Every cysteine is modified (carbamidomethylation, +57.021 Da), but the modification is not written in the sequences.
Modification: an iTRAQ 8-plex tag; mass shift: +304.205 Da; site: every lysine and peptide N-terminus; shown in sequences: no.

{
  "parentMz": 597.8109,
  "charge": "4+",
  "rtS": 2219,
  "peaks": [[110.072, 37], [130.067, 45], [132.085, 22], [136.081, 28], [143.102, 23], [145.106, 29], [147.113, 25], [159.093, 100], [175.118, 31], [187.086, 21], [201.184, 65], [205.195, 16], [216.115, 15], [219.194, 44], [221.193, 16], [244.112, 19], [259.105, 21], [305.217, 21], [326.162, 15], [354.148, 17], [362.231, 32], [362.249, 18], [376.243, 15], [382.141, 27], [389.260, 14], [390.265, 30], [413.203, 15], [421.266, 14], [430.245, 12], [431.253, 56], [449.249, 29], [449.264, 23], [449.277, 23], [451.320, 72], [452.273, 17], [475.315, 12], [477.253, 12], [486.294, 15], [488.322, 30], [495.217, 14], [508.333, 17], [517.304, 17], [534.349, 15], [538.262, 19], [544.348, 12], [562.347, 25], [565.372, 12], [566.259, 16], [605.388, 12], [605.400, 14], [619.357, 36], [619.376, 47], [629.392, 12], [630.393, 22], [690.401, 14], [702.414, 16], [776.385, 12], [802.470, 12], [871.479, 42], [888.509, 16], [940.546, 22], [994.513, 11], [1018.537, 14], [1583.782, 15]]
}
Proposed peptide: GSLGWAIDEHFGSFEK
Probability correct: 0.99
Modified residues: only the fixed ones; Molecular formula: C96[13C]14H162N26[15N]2O31; Precursor error: -9.5 ppm; Bonds covered: 8 of 15; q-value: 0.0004; Order taken from the database: A6-H10, G12-E15
Annotated peaks: immonium H (110.072), immonium W (159.093), b1 (362.231), a2 (421.266), b2-H2O (431.253), b2 (449.264), y1 (451.320), int(IDEH) (495.217), a3 (534.349), b3-H2O (544.348), b3 (562.347), b4 (619.376), y5 (871.479), y6 (1018.537), y11 (1583.782)

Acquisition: Biological source: Arachis hypogaea. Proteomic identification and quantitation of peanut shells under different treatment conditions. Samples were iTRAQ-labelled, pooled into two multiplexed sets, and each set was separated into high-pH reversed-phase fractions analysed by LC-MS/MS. Experimental condition: run type: fraction series; material: shell; extract: high-pH reversed-phase peptide fraction; itraq channels: mixed treatment conditions. Digestion enzyme: trypsin. Instrument: TripleTOF 5600.